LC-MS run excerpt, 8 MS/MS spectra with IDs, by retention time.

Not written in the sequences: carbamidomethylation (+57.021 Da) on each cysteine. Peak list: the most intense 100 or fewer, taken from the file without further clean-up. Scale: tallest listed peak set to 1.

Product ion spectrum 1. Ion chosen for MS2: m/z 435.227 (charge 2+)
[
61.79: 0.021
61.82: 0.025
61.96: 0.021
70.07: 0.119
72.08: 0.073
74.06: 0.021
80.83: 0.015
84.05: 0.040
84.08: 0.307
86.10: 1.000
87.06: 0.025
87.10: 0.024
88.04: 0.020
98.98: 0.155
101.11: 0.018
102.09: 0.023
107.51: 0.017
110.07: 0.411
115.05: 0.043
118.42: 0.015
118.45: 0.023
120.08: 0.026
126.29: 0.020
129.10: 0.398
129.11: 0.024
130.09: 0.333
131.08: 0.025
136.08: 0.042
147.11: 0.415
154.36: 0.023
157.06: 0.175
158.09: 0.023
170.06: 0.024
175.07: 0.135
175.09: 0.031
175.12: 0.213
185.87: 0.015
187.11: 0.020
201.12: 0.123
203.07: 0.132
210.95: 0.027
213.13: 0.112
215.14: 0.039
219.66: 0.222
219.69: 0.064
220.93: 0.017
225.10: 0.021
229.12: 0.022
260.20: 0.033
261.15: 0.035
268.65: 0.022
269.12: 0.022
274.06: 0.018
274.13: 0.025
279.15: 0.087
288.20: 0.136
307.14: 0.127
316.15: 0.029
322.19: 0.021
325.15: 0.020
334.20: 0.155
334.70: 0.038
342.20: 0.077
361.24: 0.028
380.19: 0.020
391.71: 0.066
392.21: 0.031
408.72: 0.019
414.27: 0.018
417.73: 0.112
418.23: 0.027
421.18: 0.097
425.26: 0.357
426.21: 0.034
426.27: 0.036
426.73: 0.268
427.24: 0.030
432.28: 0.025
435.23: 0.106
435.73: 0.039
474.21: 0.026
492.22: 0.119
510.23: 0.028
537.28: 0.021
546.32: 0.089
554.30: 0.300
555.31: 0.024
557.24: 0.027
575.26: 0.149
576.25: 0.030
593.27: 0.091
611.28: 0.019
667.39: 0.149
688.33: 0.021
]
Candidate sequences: {"SDLEHLR": 0.99}
Matched intensity: 42% | Bond coverage: 6 of 6
Peaks accounted for: 84.05 [imm E-H2O], 86.10 [imm L/I], 87.10 [imm L/I M+1], 88.04 [imm D], 110.07 [imm H], 129.11 [imm R], 158.09 [y1-NH3], 175.07 [a2], 175.12 [y1], 203.07 [b2], 268.65 [y4-H2O++], 288.20 [y2], 316.15 [b3], 334.20 [y5++], 334.70 [y5++ M+1], 380.19 [int(LEH)], 391.71 [y6++], 392.21 [y6++ M+1], 425.26 [y3], 435.23 [parent++], 435.73 [parent++ M+1], 554.30 [y4], 555.31 [y4 M+1], 667.39 [y5]

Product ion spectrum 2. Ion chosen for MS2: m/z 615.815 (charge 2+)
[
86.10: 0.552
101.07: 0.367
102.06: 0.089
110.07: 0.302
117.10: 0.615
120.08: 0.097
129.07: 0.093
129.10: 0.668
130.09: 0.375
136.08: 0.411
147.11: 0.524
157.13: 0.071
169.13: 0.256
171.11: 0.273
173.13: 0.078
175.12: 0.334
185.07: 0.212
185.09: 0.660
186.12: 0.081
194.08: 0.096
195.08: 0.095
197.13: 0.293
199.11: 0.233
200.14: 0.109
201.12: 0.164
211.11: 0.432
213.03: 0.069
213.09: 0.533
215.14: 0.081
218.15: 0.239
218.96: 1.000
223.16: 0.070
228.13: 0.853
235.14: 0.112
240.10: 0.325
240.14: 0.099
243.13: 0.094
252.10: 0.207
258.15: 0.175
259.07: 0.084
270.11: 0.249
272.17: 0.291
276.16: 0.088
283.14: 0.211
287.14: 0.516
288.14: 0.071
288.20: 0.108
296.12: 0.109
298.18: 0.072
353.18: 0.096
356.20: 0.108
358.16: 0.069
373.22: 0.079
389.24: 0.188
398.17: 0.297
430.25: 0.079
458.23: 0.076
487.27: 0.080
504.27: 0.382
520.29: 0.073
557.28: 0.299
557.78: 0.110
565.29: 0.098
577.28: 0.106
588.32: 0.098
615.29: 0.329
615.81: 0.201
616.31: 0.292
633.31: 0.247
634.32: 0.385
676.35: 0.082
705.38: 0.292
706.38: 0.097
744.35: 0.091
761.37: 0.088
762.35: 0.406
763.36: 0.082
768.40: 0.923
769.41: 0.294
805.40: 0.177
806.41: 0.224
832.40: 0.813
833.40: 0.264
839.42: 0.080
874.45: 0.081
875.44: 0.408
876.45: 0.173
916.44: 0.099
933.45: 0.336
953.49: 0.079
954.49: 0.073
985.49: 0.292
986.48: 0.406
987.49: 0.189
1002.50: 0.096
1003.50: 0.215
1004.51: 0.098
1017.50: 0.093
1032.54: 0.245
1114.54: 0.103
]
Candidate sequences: {"TPVQEVTEEAK": 0.90}
Matched intensity: 18% | Bond coverage: 8 of 10 | Taxon: Drosophila melanogaster
Peaks accounted for: 101.07 [imm Q], 102.06 [imm E], 129.10 [y1-H2O], 130.09 [y1-NH3], 147.11 [y1], 171.11 [a2], 199.11 [b2], 200.14 [y2-H2O], 201.12 [y2-NH3], 218.15 [y2], 298.18 [b3], 458.23 [y4-H2O], 565.29 [y10++], 577.28 [y5], 676.35 [y6], 805.40 [y7], 916.44 [y8-NH3], 933.45 [y8], 1032.54 [y9]
Probably mixed in: VQQIEEDLEK/2 at m/z 615.81, with 228.13 [b2], 276.16 [y2], 356.20 [b3], 389.24 [y3], 504.27 [y4], 633.31 [y5], 762.35 [y6], 875.44 [y7], 1003.50 [y8]

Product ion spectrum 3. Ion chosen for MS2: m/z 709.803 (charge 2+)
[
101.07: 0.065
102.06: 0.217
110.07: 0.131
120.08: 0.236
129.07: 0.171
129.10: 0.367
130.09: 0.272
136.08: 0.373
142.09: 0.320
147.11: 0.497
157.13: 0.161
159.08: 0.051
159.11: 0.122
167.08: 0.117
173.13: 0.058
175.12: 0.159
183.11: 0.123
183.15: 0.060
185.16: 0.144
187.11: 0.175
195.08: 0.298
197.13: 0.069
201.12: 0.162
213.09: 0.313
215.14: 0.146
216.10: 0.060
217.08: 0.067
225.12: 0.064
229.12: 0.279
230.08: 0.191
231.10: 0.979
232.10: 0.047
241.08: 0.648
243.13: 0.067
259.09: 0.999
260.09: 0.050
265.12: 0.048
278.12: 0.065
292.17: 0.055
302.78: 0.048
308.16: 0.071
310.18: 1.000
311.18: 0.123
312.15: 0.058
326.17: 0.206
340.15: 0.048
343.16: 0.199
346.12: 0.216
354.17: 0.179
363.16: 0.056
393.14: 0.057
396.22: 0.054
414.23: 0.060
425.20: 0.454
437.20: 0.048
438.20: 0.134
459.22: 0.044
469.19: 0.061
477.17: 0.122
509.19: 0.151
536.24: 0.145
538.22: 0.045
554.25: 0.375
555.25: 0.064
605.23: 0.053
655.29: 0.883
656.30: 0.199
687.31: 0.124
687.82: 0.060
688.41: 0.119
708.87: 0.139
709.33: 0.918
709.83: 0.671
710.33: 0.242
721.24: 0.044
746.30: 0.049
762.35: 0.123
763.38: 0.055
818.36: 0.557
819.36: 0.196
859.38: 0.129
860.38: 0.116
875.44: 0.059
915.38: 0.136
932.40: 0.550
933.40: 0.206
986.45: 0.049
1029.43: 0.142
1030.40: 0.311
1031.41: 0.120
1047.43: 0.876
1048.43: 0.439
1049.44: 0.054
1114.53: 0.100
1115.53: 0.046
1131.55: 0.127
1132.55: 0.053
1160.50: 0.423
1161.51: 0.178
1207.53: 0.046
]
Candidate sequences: {"EEIDNYTEDYK": 0.99}
Matched intensity: 65% | Bond coverage: 9 of 10 | Taxon: Drosophila melanogaster
Peaks accounted for: 102.06 [a1], 129.10 [y1-H2O], 130.09 [y1-NH3], 136.08 [imm Y], 147.11 [y1], 201.12 [int(ID-CO)], 215.14 [int(EI-CO)], 225.12 [int(EI-H2O)], 229.12 [int(ID)], 230.08 [int(DN)], 231.10 [a2], 232.10 [a2 M+1], 241.08 [b2-H2O], 243.13 [int(EI)], 259.09 [b2], 260.09 [b2 M+1], 265.12 [int(YT)], 278.12 [int(NY)], 292.17 [y2-H2O], 310.18 [y2], 311.18 [y2 M+1], 343.16 [int(IDN)], 346.12 [int(TED)], 354.17 [b3-H2O], 393.14 [int(DNY)], 425.20 [y3], 469.19 [b4-H2O], 509.19 [int(YTED)], 536.24 [y4-H2O], 554.25 [y4], 555.25 [y4 M+1], 655.29 [y5], 656.30 [y5 M+1], 746.30 [b6-H2O], 818.36 [y6], 819.36 [y6 M+1], 915.38 [y7-NH3], 932.40 [y7], 933.40 [y7 M+1], 1030.40 [y8-NH3], 1031.41 [y8-NH3 M+1], 1047.43 [y8], 1048.43 [y8 M+1], 1049.44 [y8 M+2], 1160.50 [y9], 1161.51 [y9 M+1]

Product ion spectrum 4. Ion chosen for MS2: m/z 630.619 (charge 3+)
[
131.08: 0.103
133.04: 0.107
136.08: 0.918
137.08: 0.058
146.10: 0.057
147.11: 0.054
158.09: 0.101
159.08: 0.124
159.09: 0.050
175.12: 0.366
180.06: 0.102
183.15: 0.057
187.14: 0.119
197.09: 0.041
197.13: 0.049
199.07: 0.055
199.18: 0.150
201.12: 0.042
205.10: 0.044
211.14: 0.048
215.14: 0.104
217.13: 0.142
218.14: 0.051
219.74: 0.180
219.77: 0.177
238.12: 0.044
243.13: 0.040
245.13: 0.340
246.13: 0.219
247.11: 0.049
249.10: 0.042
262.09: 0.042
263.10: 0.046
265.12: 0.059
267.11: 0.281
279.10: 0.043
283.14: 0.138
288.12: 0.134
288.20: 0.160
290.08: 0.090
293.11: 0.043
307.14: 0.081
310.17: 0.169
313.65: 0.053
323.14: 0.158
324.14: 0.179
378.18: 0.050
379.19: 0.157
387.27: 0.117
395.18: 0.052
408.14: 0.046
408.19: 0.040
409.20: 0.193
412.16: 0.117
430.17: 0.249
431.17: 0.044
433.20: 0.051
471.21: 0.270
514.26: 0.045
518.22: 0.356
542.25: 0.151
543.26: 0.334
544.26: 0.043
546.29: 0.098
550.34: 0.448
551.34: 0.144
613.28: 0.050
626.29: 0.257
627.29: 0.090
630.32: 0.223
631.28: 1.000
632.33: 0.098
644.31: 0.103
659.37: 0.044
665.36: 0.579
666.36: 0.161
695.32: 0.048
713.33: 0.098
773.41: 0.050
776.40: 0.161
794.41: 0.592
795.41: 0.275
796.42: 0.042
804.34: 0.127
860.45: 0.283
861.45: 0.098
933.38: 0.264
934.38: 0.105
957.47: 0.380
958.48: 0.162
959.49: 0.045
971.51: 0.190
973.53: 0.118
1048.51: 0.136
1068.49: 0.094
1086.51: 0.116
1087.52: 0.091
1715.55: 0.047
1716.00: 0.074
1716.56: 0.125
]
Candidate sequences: {"HEYLTCEYEDYVLR": 0.99}
Matched intensity: 52% | Bond coverage: 12 of 13 | Taxon: Drosophila melanogaster
Peaks accounted for: 133.04 [imm C(cam)], 136.08 [imm Y], 137.08 [imm Y M+1], 158.09 [y1-NH3], 175.12 [y1], 187.14 [int(LT-CO)], 197.13 [int(LT-H2O)], 215.14 [int(LT)], 249.10 [b2-H2O], 262.09 [int(TC)], 265.12 [int(EY-CO)], 267.11 [b2], 279.10 [int(DY)], 288.20 [y2], 290.08 [int(CE)], 293.11 [int(EY)], 313.65 [b5-H2O++], 387.27 [y3], 408.14 [int(YED)], 412.16 [b3-H2O], 430.17 [b3], 431.17 [b3 M+1], 543.26 [b4], 544.26 [b4 M+1], 550.34 [y4], 551.34 [y4 M+1], 626.29 [b5-H2O], 627.29 [b5-H2O M+1], 644.31 [b5], 665.36 [y5], 666.36 [y5 M+1], 776.40 [y6-H2O], 794.41 [y6], 795.41 [y6 M+1], 796.42 [y6 M+2], 804.34 [b6], 933.38 [b7], 934.38 [b7 M+1], 957.47 [y7], 958.48 [y7 M+1], 959.49 [y7 M+2], 1068.49 [y8-H2O], 1086.51 [y8], 1087.52 [y8 M+1]

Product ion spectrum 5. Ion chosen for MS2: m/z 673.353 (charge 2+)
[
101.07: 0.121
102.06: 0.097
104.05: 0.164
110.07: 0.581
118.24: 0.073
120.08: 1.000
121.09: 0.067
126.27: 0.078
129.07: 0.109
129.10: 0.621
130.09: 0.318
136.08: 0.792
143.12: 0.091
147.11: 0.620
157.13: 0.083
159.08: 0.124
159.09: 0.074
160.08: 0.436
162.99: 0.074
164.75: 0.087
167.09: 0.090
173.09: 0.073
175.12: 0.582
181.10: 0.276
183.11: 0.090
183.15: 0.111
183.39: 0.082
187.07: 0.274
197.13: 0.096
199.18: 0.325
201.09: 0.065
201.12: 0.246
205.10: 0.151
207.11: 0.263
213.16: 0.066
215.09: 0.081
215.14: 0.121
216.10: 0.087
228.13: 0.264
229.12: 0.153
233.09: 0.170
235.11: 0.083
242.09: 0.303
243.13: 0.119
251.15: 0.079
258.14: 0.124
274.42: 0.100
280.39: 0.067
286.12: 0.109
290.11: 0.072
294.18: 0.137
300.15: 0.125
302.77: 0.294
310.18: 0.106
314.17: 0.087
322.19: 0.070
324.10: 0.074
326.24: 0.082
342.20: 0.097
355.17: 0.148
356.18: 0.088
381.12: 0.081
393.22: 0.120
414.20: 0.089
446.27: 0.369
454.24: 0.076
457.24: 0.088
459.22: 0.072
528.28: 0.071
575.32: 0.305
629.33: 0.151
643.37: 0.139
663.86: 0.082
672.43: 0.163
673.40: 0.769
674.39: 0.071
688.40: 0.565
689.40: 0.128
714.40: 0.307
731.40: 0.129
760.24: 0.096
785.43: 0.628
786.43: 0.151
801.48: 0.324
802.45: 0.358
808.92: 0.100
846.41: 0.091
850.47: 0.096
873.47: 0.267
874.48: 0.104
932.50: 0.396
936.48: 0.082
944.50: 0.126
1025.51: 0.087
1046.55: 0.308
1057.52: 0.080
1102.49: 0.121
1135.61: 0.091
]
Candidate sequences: {"DALNFAAHIAFR": 0.99}
Matched intensity: 26% | Bond coverage: 9 of 11 | Taxon: Drosophila melanogaster
Peaks accounted for: 110.07 [imm H], 120.08 [imm F], 121.09 [imm F M+1], 159.08 [a2], 175.12 [y1], 187.07 [b2], 300.15 [b3], 322.19 [y2], 393.22 [y3], 414.20 [b4], 643.37 [y5], 714.40 [y6], 785.43 [y7], 786.43 [y7 M+1], 932.50 [y8], 1046.55 [y9]

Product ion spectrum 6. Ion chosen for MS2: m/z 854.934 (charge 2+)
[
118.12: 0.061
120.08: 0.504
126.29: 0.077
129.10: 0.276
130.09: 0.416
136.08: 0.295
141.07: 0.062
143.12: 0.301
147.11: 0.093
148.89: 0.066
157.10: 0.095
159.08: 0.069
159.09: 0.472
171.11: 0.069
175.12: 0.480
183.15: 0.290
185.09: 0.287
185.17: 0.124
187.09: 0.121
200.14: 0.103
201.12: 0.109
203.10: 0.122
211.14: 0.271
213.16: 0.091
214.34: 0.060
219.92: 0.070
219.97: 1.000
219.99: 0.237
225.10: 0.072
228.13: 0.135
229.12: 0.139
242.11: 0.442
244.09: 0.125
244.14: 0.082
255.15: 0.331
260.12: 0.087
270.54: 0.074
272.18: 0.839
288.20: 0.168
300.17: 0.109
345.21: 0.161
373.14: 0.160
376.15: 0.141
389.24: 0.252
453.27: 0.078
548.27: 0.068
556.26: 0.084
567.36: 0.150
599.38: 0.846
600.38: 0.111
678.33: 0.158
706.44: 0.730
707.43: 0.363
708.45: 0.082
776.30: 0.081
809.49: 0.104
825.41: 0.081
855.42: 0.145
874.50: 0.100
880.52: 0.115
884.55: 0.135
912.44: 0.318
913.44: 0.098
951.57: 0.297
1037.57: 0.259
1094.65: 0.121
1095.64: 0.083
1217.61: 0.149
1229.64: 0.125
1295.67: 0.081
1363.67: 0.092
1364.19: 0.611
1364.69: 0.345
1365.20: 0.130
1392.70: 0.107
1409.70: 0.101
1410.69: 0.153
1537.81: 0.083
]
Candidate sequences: {"WINEEYFQPIIEK": 0.99}
Matched intensity: 31% | Bond coverage: 7 of 12
Peaks accounted for: 120.08 [imm F], 129.10 [y1-H2O], 130.09 [y1-NH3], 136.08 [imm Y], 147.11 [y1], 159.09 [imm W], 272.18 [a2], 300.17 [b2], 373.14 [int(NEE)], 389.24 [y3], 599.38 [y5], 600.38 [y5 M+1], 874.50 [y7], 1037.57 [y8], 1295.67 [y10], 1392.70 [y11-NH3], 1409.70 [y11]

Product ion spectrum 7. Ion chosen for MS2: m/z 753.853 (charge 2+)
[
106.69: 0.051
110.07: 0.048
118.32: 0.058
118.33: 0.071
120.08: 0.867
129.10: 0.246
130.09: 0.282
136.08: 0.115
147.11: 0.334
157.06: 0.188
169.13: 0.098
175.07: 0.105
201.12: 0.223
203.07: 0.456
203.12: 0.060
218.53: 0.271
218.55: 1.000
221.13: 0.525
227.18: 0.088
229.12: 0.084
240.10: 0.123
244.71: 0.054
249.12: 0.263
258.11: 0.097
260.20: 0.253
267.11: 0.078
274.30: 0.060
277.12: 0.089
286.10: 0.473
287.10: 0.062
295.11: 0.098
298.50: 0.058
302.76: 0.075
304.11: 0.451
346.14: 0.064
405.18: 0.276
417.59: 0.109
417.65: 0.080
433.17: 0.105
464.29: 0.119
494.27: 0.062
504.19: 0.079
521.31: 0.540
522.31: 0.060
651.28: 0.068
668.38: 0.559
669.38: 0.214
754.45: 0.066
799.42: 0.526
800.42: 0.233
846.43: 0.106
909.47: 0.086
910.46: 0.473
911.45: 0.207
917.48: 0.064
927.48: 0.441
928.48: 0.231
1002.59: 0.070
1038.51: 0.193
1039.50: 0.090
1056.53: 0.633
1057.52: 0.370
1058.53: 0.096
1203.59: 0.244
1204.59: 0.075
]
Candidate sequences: {"SDTFEQMFGGFLK": 0.99}
Matched intensity: 74% | Bond coverage: 10 of 12
Peaks accounted for: 120.08 [imm F], 129.10 [y1-H2O], 130.09 [y1-NH3], 147.11 [y1], 175.07 [a2], 203.07 [b2], 221.13 [int(TF-CO)], 240.10 [int(EQ-H2O)], 249.12 [int(TF)], 258.11 [int(EQ)], 260.20 [y2], 277.12 [int(FE)], 286.10 [b3-H2O], 287.10 [b3-H2O M+1], 304.11 [b3], 405.18 [int(FEQ)], 433.17 [b4-H2O], 464.29 [y4], 521.31 [y5], 522.31 [y5 M+1], 668.38 [y6], 669.38 [y6 M+1], 799.42 [y7], 800.42 [y7 M+1], 910.46 [y8-NH3], 911.45 [y8-NH3 M+1], 927.48 [y8], 928.48 [y8 M+1], 1038.51 [y9-H2O], 1039.50 [y9-H2O M+1], 1056.53 [y9], 1057.52 [y9 M+1], 1058.53 [y9 M+2], 1203.59 [y10], 1204.59 [y10 M+1]

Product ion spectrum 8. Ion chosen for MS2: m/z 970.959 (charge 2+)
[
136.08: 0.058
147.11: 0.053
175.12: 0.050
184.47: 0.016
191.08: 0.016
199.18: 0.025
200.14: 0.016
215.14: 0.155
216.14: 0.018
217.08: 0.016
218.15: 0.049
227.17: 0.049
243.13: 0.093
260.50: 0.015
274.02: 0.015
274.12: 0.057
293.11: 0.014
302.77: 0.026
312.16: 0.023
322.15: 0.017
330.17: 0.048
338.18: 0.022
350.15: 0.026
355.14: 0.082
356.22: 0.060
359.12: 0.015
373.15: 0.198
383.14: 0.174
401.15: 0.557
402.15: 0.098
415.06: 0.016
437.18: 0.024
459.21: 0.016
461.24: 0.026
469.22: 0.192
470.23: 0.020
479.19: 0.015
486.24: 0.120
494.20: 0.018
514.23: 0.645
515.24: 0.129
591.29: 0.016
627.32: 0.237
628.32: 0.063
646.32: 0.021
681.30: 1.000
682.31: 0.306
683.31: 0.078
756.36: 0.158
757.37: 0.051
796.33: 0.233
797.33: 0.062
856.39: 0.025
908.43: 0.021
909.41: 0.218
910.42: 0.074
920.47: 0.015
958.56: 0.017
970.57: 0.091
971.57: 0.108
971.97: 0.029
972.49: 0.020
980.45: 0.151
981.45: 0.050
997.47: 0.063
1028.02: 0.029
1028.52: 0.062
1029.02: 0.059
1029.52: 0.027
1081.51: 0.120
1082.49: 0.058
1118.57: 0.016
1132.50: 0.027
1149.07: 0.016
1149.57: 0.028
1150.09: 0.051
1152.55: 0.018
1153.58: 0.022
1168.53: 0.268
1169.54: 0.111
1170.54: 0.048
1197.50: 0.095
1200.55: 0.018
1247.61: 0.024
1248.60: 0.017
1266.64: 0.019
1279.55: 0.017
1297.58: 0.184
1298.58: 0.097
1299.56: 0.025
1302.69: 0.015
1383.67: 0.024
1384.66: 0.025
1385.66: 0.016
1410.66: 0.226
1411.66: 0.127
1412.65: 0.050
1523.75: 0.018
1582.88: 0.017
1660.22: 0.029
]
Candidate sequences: {"CGSIILESTALDPDMYR": 0.99}
Matched intensity: 51% | Bond coverage: 12 of 16 | Taxon: Drosophila melanogaster
Peaks accounted for: 136.08 [imm Y], 175.12 [y1], 199.18 [int(II-CO)], 215.14 [int(LE-CO)], 216.14 [int(LE-CO) M+1], 217.08 [int(ES)], 227.17 [int(II)], 243.13 [int(LE)], 312.16 [int(LES-H2O)], 330.17 [int(LES)], 338.18 [y2], 356.22 [int(ILE)], 469.22 [y3], 470.23 [y3 M+1], 681.30 [y5], 682.31 [y5 M+1], 683.31 [y5 M+2], 796.33 [y6], 797.33 [y6 M+1], 909.41 [y7], 910.42 [y7 M+1], 980.45 [y8], 981.45 [y8 M+1], 1081.51 [y9], 1168.53 [y10], 1169.54 [y10 M+1], 1170.54 [y10 M+2], 1279.55 [y11-H2O], 1297.58 [y11], 1298.58 [y11 M+1], 1410.66 [y12], 1411.66 [y12 M+1], 1412.65 [y12 M+2], 1523.75 [y13]

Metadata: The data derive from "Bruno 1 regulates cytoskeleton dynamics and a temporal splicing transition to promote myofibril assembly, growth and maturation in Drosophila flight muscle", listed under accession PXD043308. This one is from Drosophila melanogaster. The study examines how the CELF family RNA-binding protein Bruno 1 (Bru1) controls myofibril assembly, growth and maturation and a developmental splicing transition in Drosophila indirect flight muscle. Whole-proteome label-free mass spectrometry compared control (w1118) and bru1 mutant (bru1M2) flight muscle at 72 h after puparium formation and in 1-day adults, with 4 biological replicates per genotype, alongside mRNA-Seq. Experimental condition: material: flight muscle. Enzyme used for proteolysis: trypsin. Peptides were fragmented with HCD and the spectra were recorded on Q Exactive HF.